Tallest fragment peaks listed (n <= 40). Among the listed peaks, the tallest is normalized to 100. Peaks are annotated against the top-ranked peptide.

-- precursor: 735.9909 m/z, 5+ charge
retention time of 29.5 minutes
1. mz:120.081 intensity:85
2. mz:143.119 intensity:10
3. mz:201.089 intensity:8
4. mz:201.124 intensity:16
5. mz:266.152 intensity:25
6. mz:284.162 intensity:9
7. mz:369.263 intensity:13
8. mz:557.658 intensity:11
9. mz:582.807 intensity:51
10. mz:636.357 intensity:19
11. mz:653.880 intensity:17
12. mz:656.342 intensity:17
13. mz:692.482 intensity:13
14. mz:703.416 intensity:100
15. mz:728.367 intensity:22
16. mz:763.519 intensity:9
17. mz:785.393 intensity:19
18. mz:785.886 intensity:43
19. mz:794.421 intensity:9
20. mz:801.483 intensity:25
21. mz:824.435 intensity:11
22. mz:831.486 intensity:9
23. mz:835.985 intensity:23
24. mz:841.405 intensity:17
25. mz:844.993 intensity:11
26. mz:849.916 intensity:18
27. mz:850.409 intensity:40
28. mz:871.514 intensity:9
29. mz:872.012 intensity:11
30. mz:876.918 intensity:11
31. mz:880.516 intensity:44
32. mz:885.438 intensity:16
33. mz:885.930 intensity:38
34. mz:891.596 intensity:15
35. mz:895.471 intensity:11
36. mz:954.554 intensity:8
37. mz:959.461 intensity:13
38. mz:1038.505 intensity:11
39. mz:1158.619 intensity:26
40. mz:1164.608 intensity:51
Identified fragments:
- 703.416: b13++
- 120.081: immonium F
- 582.807: y10++
- 1164.608: y10
- 880.516: b17++
- 801.483: b15++
- 266.152: PVS-H2O internal
- 835.985: b16-H2O++
- 728.367: y13++
- 636.357: b18+++
- 785.393: y14++
- 849.916: y15++
- 653.880: b12++
- 841.405: y15-NH3++
- 656.342: y11++
- 885.438: y16++
- 891.596: b8
- 369.263: b3
- 692.482: b6
- 844.993: b16++
- 872.012: b17-NH3++
- 876.918: y16-NH3++
- 895.471: y7
- 794.421: y6
- 763.519: b7
- 284.162: PVS internal
- 871.514: b17-H2O++
- 201.089: AE internal
Matches: {"VIRPILAQKGDDVPVSAFAENGSFPTATAQYEKR": "high"}
Formula: C164H259N45O51 | Mass error: +3.4 ppm | Matched intensity: 74% | Bond coverage: 17 of 33 | From protein: Pyruvate:ferredoxin oxidoreductase (nifJ, A0A4P6HK05) | Neutral mass: 3674.918 Da

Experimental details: Experimental condition: material: cells; genotype: wild type; treatment: electron donor: methanol; dose: 20 mM; medium: sulfate basal medium with cobalt and vitamin B12; time: mid-exponential phase. Proteins were digested with trypsin. Data were collected with HCD fragmentation on Orbitrap Exploris 480.